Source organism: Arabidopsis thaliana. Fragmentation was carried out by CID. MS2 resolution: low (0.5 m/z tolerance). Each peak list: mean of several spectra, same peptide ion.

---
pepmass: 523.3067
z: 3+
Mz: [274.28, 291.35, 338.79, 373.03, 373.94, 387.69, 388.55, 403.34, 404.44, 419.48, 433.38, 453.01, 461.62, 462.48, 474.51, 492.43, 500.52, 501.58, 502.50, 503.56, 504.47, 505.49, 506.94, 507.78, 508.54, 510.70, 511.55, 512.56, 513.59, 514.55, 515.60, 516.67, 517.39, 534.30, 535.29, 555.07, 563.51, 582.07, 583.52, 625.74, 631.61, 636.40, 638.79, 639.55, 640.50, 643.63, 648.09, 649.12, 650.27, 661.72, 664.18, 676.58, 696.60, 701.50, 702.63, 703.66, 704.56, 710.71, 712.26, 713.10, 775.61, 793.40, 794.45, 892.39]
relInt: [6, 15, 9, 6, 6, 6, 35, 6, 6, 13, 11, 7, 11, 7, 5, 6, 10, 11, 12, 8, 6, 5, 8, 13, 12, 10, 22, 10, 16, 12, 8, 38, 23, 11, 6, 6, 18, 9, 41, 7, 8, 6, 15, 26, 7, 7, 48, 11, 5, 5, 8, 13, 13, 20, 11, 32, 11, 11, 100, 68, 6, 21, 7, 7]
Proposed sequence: [iTRAQ4plex]-EEGGFEVIK[iTRAQ4plex]K[iTRAQ4plex]
ID confidence: very strong, 99%
Mods: an iTRAQ 4-plex tag on the N-terminus, an iTRAQ 4-plex tag on K9 and an iTRAQ 4-plex tag on K10 | Chemical formula: C63[13C]9H118N15[15N]3O20 | Monoisotopic mass: 1566.8983 Da | Cleavages seen: 8 of 9 | From protein: Glutamine synthetase, chloroplastic/mitochondrial (GLN2, Q43127) | Species: Arabidopsis thaliana | Stretches of unproven order: G4-F5
Matched peaks:
mz,ion
291.35,y1
563.51,y2
676.58,y3
338.79,y3(2+)
775.61,y4
453.01,y5(2+)
555.07,y7(2+)
583.52,y8(2+)
648.09,y9(2+)
403.34,b2
793.40,b6
639.55,b9(2+)
388.55,y4(2+) or b6-18(2+)
794.45,b6 M+1